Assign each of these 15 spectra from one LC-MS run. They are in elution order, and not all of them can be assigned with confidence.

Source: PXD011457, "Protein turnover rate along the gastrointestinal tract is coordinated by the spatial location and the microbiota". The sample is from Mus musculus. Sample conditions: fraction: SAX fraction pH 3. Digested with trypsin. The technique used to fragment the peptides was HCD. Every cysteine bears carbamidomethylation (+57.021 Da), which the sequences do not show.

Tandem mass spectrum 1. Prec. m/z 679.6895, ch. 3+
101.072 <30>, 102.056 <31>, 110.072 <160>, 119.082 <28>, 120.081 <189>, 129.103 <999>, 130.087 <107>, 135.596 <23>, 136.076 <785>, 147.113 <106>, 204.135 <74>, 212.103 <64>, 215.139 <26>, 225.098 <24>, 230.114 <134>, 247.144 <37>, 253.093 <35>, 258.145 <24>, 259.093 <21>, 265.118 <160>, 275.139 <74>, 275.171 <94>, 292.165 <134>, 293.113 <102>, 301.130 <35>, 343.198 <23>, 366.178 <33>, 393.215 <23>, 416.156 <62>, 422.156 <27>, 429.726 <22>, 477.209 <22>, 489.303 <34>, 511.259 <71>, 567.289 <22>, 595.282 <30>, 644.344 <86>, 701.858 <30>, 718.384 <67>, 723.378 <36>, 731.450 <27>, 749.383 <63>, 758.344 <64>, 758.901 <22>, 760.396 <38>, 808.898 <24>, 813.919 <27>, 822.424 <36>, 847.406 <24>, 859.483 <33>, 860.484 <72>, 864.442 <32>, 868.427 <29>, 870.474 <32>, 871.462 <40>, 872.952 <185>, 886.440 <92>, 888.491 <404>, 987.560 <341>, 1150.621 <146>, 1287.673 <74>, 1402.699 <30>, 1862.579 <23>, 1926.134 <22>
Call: YKTQIDHYVGIARDQTK selected as M+1
Confidence: 95%
Explained peaks:
101.07	Imm-Q
110.07	Imm-H
129.10	y(1)-H2O+
130.09	y(1)-NH3+
136.08	Imm-Y
147.11	y(1)+
212.10	internal TQ-H2O
225.10	internal DH-CO
230.11	internal TQ
253.09	internal DH
275.14	b(2)-NH3+
292.17	b(2)+
301.13	internal HY
343.20	internal TQI
366.18	internal IDH
393.22	b(3)+
416.16	internal DHY
644.34	y(11)++
701.86	y(12)++
718.38	y(6)+
749.38	b(6)+
813.92	y(14)-NH3++
822.42	y(14)++
864.44	y(15)-NH3++
868.43	b(7)-H2O+
870.47	y(8)-H2O+
871.46	y(8)-NH3+
872.95	y(15)++
886.44	b(7)+
888.49	y(8)+
987.56	y(9)+
1150.62	y(10)+
1287.67	y(11)+
1402.70	y(12)+

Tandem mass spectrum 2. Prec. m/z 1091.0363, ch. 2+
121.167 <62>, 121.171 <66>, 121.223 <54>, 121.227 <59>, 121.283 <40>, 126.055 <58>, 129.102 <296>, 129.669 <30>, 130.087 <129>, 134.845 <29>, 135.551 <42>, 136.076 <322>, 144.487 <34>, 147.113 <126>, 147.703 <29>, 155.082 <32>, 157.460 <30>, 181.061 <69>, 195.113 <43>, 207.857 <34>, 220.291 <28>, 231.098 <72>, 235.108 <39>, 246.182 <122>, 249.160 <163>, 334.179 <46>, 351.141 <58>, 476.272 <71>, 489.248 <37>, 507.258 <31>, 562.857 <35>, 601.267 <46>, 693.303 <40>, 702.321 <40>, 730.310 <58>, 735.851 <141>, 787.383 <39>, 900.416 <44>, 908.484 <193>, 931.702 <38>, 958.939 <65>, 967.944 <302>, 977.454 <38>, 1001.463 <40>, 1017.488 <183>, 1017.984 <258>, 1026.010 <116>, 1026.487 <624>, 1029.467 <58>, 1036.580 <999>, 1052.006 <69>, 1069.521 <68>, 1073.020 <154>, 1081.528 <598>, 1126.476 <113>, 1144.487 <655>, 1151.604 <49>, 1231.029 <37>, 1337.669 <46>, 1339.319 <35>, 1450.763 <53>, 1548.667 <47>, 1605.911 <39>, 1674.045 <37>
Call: ESGNGRELGEDGLRAYTEVK selected as M+1
Confidence: 99%
Explained peaks:
129.10	y(1)-H2O+
130.09	y(1)-NH3+
136.08	Imm-Y
147.11	y(1)+
231.10	internal TE
235.11	internal AY
246.18	y(2)+
476.27	y(4)+
601.27	b(6)+
702.32	a(7)+
730.31	b(7)+
735.85	b(14)++
900.42	b(9)+
958.94	b(18)-H2O++
967.94	b(18)++
1001.46	a(10)+
1017.49	b(19)++
1017.98	b(19)++ isotope
1026.01	y(19)++
1029.47	b(10)+
1036.58	y(9)+
1081.53	precursor-H2O++
1126.48	b(11)-H2O+
1144.49	b(11)+
1151.60	y(10)+
1337.67	y(12)+
1450.76	y(13)+

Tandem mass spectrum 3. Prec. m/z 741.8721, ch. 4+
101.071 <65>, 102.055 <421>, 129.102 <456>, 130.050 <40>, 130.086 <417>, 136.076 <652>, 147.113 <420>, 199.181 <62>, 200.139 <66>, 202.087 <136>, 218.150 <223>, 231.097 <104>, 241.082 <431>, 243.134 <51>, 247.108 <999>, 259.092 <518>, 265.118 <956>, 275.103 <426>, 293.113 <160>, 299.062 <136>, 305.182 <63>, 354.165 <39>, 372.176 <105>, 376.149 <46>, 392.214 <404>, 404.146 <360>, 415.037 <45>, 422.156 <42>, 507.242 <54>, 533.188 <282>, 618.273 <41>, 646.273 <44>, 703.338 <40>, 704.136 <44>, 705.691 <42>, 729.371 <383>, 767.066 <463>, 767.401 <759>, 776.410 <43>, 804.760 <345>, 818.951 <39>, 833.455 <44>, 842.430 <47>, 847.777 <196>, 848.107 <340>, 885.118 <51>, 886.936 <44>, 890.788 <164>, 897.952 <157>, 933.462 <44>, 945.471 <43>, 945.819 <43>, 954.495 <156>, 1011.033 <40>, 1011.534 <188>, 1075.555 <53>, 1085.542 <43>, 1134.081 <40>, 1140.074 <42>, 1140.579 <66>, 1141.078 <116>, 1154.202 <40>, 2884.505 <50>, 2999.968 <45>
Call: EYEELLASVRANNRQQQQGLQDSSAK selected as M+2
Confidence: 98%
Explained peaks:
101.07	Imm-Q
102.06	a(1)+
129.10	y(1)-H2O+
130.09	y(1)-NH3+
136.08	Imm-Y
147.11	y(1)+
200.14	y(2)-H2O+
218.15	y(2)+
231.10	internal EE-CO
241.08	internal EE-H2O
243.13	internal EL
259.09	internal EE
265.12	a(2)+
275.10	b(2)-H2O+
293.11	b(2)+
305.18	y(3)+
354.17	internal EEL-H2O
372.18	internal EEL
392.21	y(4)+
404.15	b(3)-H2O+
422.16	b(3)+
507.24	y(5)+
533.19	b(4)-H2O+
618.27	y(6)-NH3+
646.27	b(5)-H2O+
705.69	y(19)+++
729.37	y(20)+++
767.07	y(21)+++
767.40	y(21)+++ isotope
804.76	y(22)+++
847.78	y(23)+++
848.11	y(23)+++ isotope
886.94	y(16)++
890.79	y(24)+++
933.46	y(9)+

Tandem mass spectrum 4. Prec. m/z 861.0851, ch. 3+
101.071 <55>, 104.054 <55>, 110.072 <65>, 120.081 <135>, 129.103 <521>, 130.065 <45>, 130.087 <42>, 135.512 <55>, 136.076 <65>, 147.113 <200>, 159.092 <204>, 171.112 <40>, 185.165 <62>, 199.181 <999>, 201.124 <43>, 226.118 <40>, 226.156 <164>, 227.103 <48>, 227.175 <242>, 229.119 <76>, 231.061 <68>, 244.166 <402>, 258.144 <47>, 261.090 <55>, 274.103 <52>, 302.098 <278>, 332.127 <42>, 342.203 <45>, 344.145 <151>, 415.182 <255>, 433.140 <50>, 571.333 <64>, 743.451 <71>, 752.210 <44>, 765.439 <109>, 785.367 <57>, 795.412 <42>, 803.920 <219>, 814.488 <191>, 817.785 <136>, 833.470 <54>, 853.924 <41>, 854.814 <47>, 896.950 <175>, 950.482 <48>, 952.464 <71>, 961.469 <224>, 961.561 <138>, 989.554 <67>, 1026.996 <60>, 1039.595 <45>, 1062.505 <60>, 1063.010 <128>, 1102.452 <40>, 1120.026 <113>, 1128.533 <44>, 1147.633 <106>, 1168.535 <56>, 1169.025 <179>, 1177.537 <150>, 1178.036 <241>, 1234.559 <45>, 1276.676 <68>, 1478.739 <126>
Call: LLDDAMEADKSDEWFATRNKPK selected as M+1
Confidence: 99%
Explained peaks:
104.05	Imm-M
120.08	Imm-F
129.10	y(1)-H2O+
130.09	y(1)-NH3+
147.11	y(1)+
159.09	Imm-W
199.18	a(2)+
201.12	internal LD-CO
226.16	y(2)-H2O+
227.18	b(2)+
229.12	internal LD
231.06	internal DD
244.17	y(2)+
261.09	internal ME
302.10	internal DDA
332.13	internal AME
342.20	b(3)+
344.15	internal LDD
415.18	internal LDDA
433.14	internal DDAM
743.45	y(6)+
795.41	y(13)-NH3++
803.92	y(13)++
814.49	y(7)+
896.95	y(15)++
952.46	y(16)-H2O++
961.47	y(16)++
961.56	y(8)+
1027.00	y(17)++
1062.51	y(18)++
1063.01	y(18)++ isotope
1120.03	y(19)++
1147.63	y(9)+
1168.54	y(20)-H2O++
1177.54	y(20)++
1178.04	y(20)++ isotope
1276.68	y(10)+
1478.74	y(12)+

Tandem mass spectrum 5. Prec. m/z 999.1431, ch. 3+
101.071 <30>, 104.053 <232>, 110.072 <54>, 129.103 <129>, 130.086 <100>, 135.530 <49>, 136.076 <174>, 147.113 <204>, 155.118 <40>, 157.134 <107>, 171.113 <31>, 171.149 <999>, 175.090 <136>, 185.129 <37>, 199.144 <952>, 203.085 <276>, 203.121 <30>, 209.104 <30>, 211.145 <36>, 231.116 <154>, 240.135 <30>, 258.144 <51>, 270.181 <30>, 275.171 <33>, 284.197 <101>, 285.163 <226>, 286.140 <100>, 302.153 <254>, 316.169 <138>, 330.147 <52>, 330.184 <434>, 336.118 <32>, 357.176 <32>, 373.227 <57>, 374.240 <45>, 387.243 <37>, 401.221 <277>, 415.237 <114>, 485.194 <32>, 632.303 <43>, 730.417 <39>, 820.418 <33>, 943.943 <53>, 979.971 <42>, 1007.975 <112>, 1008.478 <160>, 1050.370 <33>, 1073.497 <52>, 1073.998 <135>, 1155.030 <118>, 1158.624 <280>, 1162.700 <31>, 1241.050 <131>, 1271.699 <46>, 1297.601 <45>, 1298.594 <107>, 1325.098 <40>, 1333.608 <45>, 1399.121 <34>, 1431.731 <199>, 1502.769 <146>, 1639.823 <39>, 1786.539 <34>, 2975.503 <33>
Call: VVMALGDYMGASCHACIGGTNVRAEVQK selected as M+1
Confidence: 99%
Explained peaks:
101.07	Imm-Q
104.05	Imm-M
110.07	Imm-H
129.10	y(1)-H2O+
130.09	y(1)-NH3+
136.08	Imm-Y
147.11	y(1)+
157.13	internal AL-CO
171.11	internal LG
171.15	a(2)+
175.09	internal MA-CO
185.13	internal AL
199.14	b(2)+
203.09	internal MA
203.12	internal VM-CO
209.10	internal HA
231.12	internal VM
258.14	y(2)-NH3+
275.17	y(2)+
286.14	internal LGD
302.15	internal VMA
316.17	internal MAL
330.18	b(3)+
336.12	internal GDY
357.18	internal EVQ
373.23	a(4)+
374.24	y(3)+
401.22	b(4)+
415.24	internal VMAL
730.42	y(6)+
820.42	y(15)++
943.94	y(17)++
1007.98	y(19)++
1008.48	y(19)++ isotope
1073.50	y(20)++
1074.00	y(20)++ isotope
1155.03	y(21)++
1158.62	y(11)+
1241.05	y(23)++
1271.70	y(12)+
1297.60	y(24)++
1431.73	y(13)+
1502.77	y(14)+
1639.82	y(15)+

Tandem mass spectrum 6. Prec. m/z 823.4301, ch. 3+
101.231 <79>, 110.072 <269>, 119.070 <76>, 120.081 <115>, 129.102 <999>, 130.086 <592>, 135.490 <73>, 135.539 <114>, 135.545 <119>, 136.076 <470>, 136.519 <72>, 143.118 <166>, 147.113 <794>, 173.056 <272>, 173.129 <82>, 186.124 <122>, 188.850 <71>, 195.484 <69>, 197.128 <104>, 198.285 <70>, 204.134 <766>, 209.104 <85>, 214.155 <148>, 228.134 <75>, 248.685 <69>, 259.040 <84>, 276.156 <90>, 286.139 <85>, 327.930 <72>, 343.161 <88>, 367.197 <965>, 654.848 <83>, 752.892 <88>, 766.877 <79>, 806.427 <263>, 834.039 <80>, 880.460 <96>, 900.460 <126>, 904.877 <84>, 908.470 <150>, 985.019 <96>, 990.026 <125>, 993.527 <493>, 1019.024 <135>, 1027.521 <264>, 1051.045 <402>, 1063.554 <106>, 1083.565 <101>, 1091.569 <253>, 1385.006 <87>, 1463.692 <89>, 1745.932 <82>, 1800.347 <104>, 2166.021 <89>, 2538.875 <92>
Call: DGLGFCALIHRHRPELIDYGK selected as M+1
Confidence: 90%
Explained peaks:
110.07	Imm-H
120.08	Imm-F
129.10	y(1)-H2O+
130.09	y(1)-NH3+
136.08	Imm-Y
147.11	y(1)+
173.06	b(2)+
186.12	y(2)-H2O+
204.13	y(2)+
228.13	internal GLG
286.14	b(3)+
343.16	b(4)+
367.20	y(3)+
985.02	b(17)-NH3++
993.53	b(17)++
1051.05	b(18)++
1091.57	y(18)++

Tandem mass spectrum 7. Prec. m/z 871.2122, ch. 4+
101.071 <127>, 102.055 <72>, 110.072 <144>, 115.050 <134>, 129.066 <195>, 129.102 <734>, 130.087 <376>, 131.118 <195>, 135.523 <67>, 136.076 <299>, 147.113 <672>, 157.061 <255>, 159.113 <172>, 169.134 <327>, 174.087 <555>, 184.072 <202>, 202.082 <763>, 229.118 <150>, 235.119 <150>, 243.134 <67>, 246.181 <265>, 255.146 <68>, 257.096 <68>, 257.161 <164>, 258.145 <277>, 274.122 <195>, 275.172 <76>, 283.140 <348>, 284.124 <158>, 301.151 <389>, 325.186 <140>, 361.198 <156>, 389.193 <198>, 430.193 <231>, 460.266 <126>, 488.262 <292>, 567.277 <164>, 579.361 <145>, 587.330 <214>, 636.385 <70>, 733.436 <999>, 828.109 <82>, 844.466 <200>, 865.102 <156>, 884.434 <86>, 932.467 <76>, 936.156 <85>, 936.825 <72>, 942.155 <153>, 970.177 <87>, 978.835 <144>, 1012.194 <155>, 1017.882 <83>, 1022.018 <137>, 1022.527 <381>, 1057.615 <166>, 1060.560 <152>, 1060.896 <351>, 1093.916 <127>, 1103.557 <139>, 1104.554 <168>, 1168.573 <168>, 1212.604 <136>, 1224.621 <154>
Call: NSVELLVEDRGNQVYRCVYKPVQPGPHVVK selected as M+2
Confidence: 85%
Explained peaks:
101.07	Imm-Q
102.06	Imm-E
110.07	Imm-H
129.10	y(1)-H2O+
130.09	y(1)-NH3+
136.08	Imm-Y
147.11	y(1)+
174.09	a(2)+
184.07	b(2)-H2O+
202.08	b(2)+
229.12	internal VE
235.12	internal PH
243.13	internal EL
246.18	y(2)+
283.14	b(3)-H2O+
284.12	b(3)-NH3+
301.15	b(3)+
325.19	internal PVQ
389.19	internal PGPH
430.19	b(4)+
488.26	internal PGPHV
579.36	y(5)+
587.33	internal PGPHVV
636.39	y(6)+
733.44	y(7)+
844.47	y(8)-NH3+
942.16	y(24)+++
1057.62	y(10)+
1060.56	y(27)+++
1060.90	y(27)+++ isotope

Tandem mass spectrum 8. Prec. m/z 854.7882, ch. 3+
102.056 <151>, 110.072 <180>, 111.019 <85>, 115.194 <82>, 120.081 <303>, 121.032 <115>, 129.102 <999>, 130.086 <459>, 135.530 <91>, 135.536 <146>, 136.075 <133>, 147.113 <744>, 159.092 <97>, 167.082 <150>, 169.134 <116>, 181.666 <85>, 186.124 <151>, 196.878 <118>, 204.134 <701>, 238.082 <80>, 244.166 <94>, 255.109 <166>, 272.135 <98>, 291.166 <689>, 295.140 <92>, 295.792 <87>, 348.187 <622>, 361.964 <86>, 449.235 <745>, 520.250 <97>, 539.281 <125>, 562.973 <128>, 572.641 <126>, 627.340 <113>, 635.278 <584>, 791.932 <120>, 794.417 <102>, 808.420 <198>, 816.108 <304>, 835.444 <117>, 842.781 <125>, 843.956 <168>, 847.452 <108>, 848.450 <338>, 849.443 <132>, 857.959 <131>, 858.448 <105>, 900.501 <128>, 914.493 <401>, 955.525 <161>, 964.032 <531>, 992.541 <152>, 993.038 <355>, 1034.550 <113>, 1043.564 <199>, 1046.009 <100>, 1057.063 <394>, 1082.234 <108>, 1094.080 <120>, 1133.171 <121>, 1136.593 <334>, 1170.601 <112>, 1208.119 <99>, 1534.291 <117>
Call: DRFTDILVRHQSFVLVGETGSGK selected as M+1
Confidence: 99%
Explained peaks:
102.06	Imm-E
110.07	Imm-H
120.08	Imm-F
129.10	y(1)-H2O+
130.09	y(1)-NH3+
147.11	y(1)+
186.12	y(2)-H2O+
204.13	y(2)+
255.11	b(2)-NH3+
272.14	b(2)+
291.17	y(3)+
348.19	y(4)+
449.24	y(5)+
520.25	b(4)+
627.34	b(10)++
635.28	b(5)+
808.42	b(13)++
816.11	y(22)+++
847.45	y(9)+
848.45	precursor-H2O+++
849.44	b(14)-NH3++
857.96	b(14)++
914.49	b(15)++
955.53	b(16)-NH3++
964.03	b(16)++
992.54	b(17)++
993.04	b(17)++ isotope
1057.06	b(18)++
1170.60	b(21)-H2O++
1208.12	b(22)++

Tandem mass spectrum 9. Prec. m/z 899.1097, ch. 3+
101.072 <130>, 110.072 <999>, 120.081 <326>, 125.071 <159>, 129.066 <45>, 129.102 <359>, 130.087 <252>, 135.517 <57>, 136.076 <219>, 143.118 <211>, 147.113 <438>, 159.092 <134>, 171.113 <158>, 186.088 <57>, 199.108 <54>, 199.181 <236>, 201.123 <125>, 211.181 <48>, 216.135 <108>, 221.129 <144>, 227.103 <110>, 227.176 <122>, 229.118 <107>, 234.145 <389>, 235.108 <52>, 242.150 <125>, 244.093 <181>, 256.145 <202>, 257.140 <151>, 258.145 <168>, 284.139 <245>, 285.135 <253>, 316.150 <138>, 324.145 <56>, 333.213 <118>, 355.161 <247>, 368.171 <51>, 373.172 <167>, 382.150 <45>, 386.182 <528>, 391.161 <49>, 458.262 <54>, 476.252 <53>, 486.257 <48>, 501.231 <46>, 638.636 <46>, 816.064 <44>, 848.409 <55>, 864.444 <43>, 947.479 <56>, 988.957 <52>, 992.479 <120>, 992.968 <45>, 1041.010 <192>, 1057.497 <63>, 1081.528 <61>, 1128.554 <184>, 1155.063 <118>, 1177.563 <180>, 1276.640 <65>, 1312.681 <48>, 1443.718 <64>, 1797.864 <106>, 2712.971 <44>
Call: GLSDLQPWPEQMAIACGSRAHLEK selected as M+1
Confidence: 90%
Explained peaks:
101.07	Imm-Q
110.07	Imm-H
129.10	y(1)-H2O+
130.09	y(1)-NH3+
143.12	a(2)+
147.11	y(1)+
159.09	Imm-W
171.11	b(2)+
258.15	b(3)+
316.15	internal LSD
355.16	b(4)-H2O+
373.17	b(4)+
458.26	a(5)+
486.26	b(5)+
992.48	y(17)++
1041.01	y(18)++
1128.55	y(10)+
1312.68	y(12)+
1443.72	y(13)+

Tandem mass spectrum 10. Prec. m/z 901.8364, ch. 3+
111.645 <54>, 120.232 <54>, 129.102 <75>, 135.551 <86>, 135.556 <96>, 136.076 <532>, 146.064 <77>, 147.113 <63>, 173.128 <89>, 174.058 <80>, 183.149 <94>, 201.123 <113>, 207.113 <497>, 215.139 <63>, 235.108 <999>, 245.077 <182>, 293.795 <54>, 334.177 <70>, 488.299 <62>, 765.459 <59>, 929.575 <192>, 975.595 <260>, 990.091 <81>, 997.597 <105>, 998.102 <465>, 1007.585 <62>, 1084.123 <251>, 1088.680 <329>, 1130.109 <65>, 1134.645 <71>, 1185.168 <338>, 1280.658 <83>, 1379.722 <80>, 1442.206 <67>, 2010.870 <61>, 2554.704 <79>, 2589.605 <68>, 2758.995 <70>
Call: YAVTTGDHGIIRTLDLPIYVTRVK selected as M+2
Confidence: 90%
Explained peaks:
129.10	y(1)-H2O+
136.08	Imm-Y
147.11	y(1)+
173.13	internal VT-CO
201.12	internal VT
207.11	a(2)+
215.14	internal TL
235.11	b(2)+
334.18	b(3)+
488.30	y(8)++
765.46	y(6)+
975.60	y(8)+
997.60	y(17)++
998.10	y(17)++ isotope
1088.68	y(9)+

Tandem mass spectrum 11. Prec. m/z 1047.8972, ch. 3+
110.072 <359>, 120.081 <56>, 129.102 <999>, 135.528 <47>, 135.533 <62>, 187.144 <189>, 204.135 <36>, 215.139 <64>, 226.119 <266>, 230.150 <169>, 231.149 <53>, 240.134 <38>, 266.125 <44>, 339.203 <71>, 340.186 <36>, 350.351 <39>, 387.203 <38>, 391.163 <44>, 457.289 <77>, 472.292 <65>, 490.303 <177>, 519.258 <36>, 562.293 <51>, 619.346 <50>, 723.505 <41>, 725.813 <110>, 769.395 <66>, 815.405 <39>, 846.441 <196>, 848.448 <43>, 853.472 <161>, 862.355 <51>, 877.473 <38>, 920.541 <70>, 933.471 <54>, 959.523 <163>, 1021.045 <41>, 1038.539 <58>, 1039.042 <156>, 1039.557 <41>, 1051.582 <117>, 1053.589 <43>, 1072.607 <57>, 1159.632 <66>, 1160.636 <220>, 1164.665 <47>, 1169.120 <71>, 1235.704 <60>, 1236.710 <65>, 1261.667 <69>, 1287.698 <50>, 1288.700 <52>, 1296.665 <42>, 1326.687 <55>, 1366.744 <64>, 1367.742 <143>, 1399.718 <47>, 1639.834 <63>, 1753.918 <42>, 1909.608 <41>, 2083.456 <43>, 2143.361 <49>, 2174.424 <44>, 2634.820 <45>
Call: ITKFENAFLSHVISQ(+0.98)HQSLLGNIRSDGK selected as M+1
Confidence: 70%
Not ruled out: ITKFENAFLSHVISQHQ(+0.98)SLLGNIRSDGK selected as M+1 15%; ITKFENAFLSHVISQHQSLLGNIRSDGK selected as M+2 5%
Explained peaks, taking the likeliest candidate:
110.07	Imm-H
120.08	Imm-F
129.10	y(1)-H2O+
187.14	a(2)+
204.14	y(2)+
215.14	b(2)+
391.16	internal FEN
472.29	b(4)-H2O+
490.30	b(4)+
519.26	internal KFEN
562.29	y(5)+
619.35	b(5)+
846.44	y(8)+
877.47	y(16)++
933.47	b(8)-H2O+
959.52	y(9)+
1039.04	y(19)++
1072.61	y(10)+
1159.63	y(11)+
1160.64	y(11)+ isotope
1169.12	y(21)++
1261.67	y(23)++
1287.70	y(12)+
1288.70	y(12)+ isotope
1399.72	y(25)++
1753.92	y(16)+

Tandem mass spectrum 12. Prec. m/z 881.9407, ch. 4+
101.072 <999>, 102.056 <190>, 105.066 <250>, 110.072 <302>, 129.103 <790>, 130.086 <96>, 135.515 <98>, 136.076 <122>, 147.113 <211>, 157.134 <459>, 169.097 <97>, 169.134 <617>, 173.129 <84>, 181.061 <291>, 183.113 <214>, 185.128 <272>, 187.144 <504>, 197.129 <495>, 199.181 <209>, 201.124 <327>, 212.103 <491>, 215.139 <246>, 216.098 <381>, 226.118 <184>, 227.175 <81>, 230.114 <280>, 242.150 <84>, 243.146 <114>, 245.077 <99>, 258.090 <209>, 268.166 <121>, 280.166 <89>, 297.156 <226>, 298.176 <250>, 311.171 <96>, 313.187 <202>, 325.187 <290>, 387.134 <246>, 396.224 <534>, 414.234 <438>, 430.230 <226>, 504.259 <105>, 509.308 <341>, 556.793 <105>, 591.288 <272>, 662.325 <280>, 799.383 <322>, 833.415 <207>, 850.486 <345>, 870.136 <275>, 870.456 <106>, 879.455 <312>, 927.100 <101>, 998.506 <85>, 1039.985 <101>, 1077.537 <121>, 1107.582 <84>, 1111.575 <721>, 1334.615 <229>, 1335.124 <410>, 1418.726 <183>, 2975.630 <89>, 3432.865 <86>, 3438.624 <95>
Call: ALQTILSQPVTYEAYRECTVETAVHASGWNK selected as M+2
Confidence: 90%
Explained peaks:
101.07	Imm-Q
102.06	Imm-E
110.07	Imm-H
129.10	y(1)-H2O+
130.09	y(1)-NH3+
136.08	Imm-Y
147.11	y(1)+
157.13	a(2)+
185.13	b(2)+
216.10	internal ASG
243.15	y(2)-H2O+
280.17	internal PVT-H2O
298.18	internal PVT
313.19	b(3)+
325.19	internal QPV
396.22	b(4)-H2O+
414.23	b(4)+
504.26	y(4)+
509.31	b(5)-H2O+
591.29	y(5)+
662.33	y(6)+
799.38	y(7)+
1039.99	y(18)++
1334.62	y(23)++
1335.12	y(23)++ isotope

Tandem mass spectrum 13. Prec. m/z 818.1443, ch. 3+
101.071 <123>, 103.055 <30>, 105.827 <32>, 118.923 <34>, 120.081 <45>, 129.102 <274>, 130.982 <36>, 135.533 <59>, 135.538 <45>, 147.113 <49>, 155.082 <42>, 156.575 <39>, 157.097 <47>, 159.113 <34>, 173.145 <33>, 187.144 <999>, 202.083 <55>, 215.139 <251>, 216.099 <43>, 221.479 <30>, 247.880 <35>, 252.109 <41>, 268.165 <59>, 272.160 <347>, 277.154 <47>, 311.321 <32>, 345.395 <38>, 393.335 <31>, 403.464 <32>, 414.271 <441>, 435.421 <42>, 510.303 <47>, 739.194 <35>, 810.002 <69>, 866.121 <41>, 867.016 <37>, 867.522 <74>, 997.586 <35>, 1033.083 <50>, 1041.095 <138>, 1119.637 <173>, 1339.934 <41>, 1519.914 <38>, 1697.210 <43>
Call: TIGVSNFNPLQIERILNKPGLK selected as M+1
Confidence: 90%
Explained peaks:
101.07	Imm-Q
120.08	Imm-F
129.10	y(1)-H2O+
147.11	y(1)+
155.08	internal PG
157.10	internal GV
159.11	y(3)++
187.14	a(2)+
202.08	internal SN
215.14	b(2)+
268.17	internal PGL
272.16	b(3)+
414.27	y(4)+
810.00	y(14)++
997.59	y(17)++
1041.10	y(18)++

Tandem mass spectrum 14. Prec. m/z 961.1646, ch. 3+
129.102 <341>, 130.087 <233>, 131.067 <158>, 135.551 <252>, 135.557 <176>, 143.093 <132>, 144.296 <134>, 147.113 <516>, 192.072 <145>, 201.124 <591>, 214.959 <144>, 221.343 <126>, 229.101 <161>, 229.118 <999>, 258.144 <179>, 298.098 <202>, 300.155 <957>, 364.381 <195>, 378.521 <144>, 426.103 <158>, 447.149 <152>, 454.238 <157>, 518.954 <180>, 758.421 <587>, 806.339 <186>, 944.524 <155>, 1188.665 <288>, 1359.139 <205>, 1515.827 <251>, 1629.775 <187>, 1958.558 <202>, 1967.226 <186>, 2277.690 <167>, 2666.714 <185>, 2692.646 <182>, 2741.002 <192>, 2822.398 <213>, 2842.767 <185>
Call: DLAILQCHGELDPMVPVRFGALTAEK selected as M+1
Confidence: 60%
Explained peaks:
129.10	y(1)-H2O+
130.09	y(1)-NH3+
147.11	y(1)+
201.12	a(2)+
229.10	internal PM
229.12	b(2)+
258.14	y(2)-H2O+
298.10	internal CH
300.16	b(3)+
758.42	y(14)++
1188.67	y(11)+
1515.83	y(14)+

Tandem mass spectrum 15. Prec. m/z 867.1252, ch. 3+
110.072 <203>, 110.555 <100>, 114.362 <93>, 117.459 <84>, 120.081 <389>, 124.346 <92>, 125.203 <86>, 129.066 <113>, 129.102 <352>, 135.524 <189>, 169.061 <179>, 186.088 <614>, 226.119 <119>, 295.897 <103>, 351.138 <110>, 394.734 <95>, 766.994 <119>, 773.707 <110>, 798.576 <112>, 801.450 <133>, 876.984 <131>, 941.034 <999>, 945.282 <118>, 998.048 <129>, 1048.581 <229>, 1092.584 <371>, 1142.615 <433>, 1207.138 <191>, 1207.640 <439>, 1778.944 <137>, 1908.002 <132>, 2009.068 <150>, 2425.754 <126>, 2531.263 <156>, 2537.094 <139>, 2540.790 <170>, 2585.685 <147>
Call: GQETSTNPIASIFAWSRGLAHRAK selected as M+1
Confidence: 60%
Explained peaks:
110.07	Imm-H
120.08	Imm-F
129.10	y(1)-H2O+
169.06	b(2)-NH3+
186.09	b(2)+
941.03	y(17)++
998.05	y(18)++
1048.58	y(19)++
1142.62	y(21)++
1207.14	y(22)++
1207.64	y(22)++ isotope